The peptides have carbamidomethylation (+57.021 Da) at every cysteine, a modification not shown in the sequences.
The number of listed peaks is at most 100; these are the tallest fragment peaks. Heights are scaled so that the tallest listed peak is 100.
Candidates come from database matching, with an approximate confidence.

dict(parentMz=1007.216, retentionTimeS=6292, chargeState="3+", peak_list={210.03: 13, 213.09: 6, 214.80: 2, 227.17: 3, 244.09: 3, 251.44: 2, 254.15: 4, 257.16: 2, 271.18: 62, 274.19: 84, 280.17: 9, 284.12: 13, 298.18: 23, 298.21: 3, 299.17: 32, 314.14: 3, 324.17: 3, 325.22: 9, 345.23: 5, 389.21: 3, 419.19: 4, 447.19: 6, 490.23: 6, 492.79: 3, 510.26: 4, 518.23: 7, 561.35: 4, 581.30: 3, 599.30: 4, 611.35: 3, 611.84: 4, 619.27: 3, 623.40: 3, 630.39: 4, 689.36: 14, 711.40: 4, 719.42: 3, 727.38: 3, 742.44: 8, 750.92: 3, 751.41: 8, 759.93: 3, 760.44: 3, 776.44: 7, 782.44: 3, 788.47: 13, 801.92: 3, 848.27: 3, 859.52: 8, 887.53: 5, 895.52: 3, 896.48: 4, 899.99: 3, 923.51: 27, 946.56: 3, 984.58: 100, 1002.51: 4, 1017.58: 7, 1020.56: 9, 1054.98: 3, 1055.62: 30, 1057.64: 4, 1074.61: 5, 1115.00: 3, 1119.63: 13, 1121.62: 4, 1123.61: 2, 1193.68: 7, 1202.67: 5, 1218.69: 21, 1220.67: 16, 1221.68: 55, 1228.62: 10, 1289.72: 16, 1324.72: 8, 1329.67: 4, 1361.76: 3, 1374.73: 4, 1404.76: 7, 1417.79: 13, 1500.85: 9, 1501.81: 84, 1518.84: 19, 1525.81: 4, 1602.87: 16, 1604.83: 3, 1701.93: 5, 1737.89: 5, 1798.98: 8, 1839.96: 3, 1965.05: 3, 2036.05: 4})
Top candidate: AAGVPVKHVSAGFPVTPDAYAPVGTKLDVR
Confidence: near certain
Mods: none
Elemental formula: C138H219N37O39
Bonds covered: 21 of 29
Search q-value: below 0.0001
From protein: Large ribosomal subunit protein uL3m (LtaPh_2900300, A0A640KS05)
Protein's organism: Leishmania tarentolae
Precursor neutral mass: 3018.626 Da
Ions assigned: 274.19 [y2]; 389.21 [y3]; 630.39 [y5]; 788.47 [y7]; 887.53 [y8]; 984.58 [y9]; 492.79 [y9^2]; 1055.62 [y10]; 1218.69 [y11]; 1289.72 [y12]; 1404.76 [y13]; 1501.81 [y14]; 751.41 [y14^2]; 1602.87 [y15]; 801.92 [y15^2]; 1701.93 [y16]; 1798.98 [y17]; 899.99 [y17^2]; 299.17 [b4]; 623.40 [b7]; 760.44 [b8]; 859.52 [b9]; 946.56 [b10]; 1017.58 [b11]; 1074.61 [b12]; 1221.68 [b13]; 611.35 [b13^2]; 1417.79 [b15]; 1518.84 [b16]; 759.93 [b16^2]; 1965.05 [b20]; 2036.05 [b21]; 257.16 [y2-NH3]; 742.44 [b8-H2O]; 1500.85 [b16-H2O]; 750.92 [b16-H2O^2]; 271.18 [a4]; 1193.68 [a13]; 213.09 [int(PD)]; 254.15 [int(GVP)]; 280.17 [int(PVT-H2O)]; 284.12 [int(PDA)]; 298.18 [int(PVT)]; 314.14 [int(TPD)]; 324.17 [int(HVS)]; 325.22 [int(PVK)]; 447.19 [int(PDAY)]; 510.26 [int(PVTPD)]; 518.23 [int(PDAYA)]; 561.35 [int(PVKHV)]; 611.84 [b13^2 iso1]

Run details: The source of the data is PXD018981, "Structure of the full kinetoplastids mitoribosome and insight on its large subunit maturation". Species in the dataset: Leishmania tarentolae and Trypanosoma cruzi cruzi. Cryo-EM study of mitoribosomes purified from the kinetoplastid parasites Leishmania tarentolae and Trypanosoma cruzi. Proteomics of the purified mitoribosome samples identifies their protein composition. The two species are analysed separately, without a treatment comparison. Peptides were generated by digestion with trypsin. Fragmentation: HCD; instrument: Q Exactive.